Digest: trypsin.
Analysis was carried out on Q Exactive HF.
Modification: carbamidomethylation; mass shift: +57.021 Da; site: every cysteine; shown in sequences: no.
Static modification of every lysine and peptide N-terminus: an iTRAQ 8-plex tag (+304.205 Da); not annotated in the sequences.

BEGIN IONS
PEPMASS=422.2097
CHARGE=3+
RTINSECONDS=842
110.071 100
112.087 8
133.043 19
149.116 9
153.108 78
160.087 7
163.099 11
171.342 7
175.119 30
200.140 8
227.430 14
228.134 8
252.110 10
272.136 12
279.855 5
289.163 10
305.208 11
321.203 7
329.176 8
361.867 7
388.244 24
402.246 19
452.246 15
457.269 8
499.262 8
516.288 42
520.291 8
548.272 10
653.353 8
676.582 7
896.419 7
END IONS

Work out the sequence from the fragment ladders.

Neutral precursor mass: 1263.607 Da, from m/z 422.2097 at charge 3+.

From a start of water plus a proton (19.018), the y ions read from the C-terminal end:
y1 175.119: +156.101 = R
y2 289.163: +114.044 = N
y3 402.246: +113.083 = L/I
y4 516.288: +114.042 = N
y5 653.353: +137.065 = H
Between the last y ion and the whole peptide (MH+): 611.26 = a gap consistent with C(+57.02) + M(+15.99), after taking off the terminal +304.21

These steps get as far as {611.26}HNLNR, leaving the gaps open. L is written for L/I.

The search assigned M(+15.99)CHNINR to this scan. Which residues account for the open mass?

The gap of 611.26 is (+304.21)-M(+15.99)C(+57.02), calculated 611.271.
The whole peptide comes to 1263.612 Da, against 1263.607 measured.

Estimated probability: 0.99
Explained peaks: 110.071 is H immonium | 112.087 is R-NH3 immonium | 133.043 is C(cam) immonium | 175.119 is y1 | 200.140 is NI-CO internal | 228.134 is NI internal | 252.110 is HN internal | 272.136 is y2-NH3 | 289.163 is y2 | 402.246 is y3 | 452.246 is b1 | 499.262 is y4-NH3 | 516.288 is y4 | 653.353 is y5